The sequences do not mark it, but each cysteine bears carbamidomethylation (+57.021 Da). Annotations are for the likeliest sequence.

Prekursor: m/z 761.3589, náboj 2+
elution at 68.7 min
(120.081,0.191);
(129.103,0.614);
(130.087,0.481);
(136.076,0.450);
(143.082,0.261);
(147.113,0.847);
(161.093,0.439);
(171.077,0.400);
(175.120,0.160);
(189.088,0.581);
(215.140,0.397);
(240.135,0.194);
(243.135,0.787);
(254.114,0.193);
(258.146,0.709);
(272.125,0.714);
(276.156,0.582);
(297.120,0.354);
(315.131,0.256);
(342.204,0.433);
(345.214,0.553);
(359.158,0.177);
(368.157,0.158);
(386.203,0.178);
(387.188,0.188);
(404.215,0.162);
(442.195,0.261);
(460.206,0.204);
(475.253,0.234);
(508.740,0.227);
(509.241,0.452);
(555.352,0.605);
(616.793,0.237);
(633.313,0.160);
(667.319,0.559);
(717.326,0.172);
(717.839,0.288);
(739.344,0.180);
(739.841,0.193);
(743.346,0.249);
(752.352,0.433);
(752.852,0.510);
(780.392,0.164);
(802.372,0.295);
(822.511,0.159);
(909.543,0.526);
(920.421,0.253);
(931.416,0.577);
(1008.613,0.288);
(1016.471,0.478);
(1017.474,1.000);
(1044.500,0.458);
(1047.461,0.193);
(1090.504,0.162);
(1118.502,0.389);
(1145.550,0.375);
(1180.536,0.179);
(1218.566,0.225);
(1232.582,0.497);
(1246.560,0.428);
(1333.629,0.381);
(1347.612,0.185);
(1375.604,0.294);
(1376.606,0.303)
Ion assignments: {"147.113": "y1", "272.125": "b3-H2O", "258.146": "y2-H2O", "129.103": "y1-H2O", "276.156": "y2", "189.088": "b2", "931.416": "y8", "667.319": "y12++", "752.852": "parent-NH3++", "1232.582": "y11", "130.087": "y1-NH3", "1044.500": "y9", "161.093": "a2", "752.352": "parent-H2O++", "1246.560": "b12", "171.077": "b2-H2O", "215.140": "TI internal", "1118.502": "b11", "1333.629": "y12", "1145.550": "y10", "1376.606": "b13 13C", "1375.604": "b13", "717.839": "y13++", "143.082": "AA internal", "616.793": "y11++", "475.253": "y4", "1218.566": "a12", "460.206": "b5-H2O", "1047.461": "b10", "120.081": "immonium F", "387.188": "y3-NH3", "1347.612": "a13", "386.203": "y3-H2O", "359.158": "b4-H2O", "780.392": "y7", "404.215": "y3", "1090.504": "a11"}
ID: STTSTIESFAAQEK and a sodium ion in place of a proton (+21.982 Da), position not fixed by the fragments (prob. 0.90)
Protein match: Luc7-like protein 3 (LUC7L3, O95232)
Location: 174-187
Protein's organism: Homo sapiens
Measured neutral mass: 1520.703 Da

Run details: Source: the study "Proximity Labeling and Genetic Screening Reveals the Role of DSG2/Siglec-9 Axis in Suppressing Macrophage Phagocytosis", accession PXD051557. The analysed material came from Homo sapiens. A375 cells labeled with Siglec-9-APEX2-Fc or mutant bait (biotin-phenol/H2O2), lysed, biotinylated proteins enriched on streptavidin beads, on-bead trypsin digestion, C18 StageTip desalting; label-free LC-MS/MS on Q Exactive. Recorded for this sample: strain: A375 melanoma cell line; material: cells; extract: streptavidin enrichment of biotinylated proteins. The proteins had been digested by trypsin. MS/MS on Q Exactive, fragmentation by HCD.